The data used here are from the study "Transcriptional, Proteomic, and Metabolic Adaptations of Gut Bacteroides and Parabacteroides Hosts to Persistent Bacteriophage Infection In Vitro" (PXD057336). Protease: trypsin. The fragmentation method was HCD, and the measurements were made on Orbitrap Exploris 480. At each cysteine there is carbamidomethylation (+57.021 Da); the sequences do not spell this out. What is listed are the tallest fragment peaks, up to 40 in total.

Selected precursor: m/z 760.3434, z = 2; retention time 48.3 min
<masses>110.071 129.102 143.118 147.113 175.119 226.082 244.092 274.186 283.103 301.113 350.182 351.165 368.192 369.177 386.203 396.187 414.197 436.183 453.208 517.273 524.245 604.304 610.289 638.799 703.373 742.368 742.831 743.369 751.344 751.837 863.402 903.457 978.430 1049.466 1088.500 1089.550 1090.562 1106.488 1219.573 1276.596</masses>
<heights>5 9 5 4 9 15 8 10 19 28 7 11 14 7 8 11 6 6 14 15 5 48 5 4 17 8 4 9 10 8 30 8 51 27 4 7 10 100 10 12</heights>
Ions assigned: 175.119: y1+ | 274.186: y2+ | 517.273: y5+ | 604.304: y6+ | 703.373: y7+ | 863.402: y8+ | 978.430: y9+ | 1049.466: y10+ | 1106.488: y11+ | 1219.573: y12+ | 610.289: y12++ | 1276.596: y13+ | 638.799: y13++ | 244.092: b2+ | 301.113: b3+ | 414.197: b4+ | 386.203: y3-NH3+ | 226.082: b2-H2O+ | 283.103: b3-H2O+ | 396.187: b4-H2O+ | 453.208: b5-H2O+ | 524.245: b6-H2O+ | 751.344: p-H2O++ | 751.837: p-NH3++
Assignment: ENGLGADCVSGGEVR
Confidence: very high
Elemental formula: C59H98N20O25S | Theoretical neutral mass: 1518.6733 Da | Intensity explained: 80% | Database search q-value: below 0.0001 | Organism: Bacteroides intestinalis | Order not fixed by the main ion series: E1-N2, G11-E13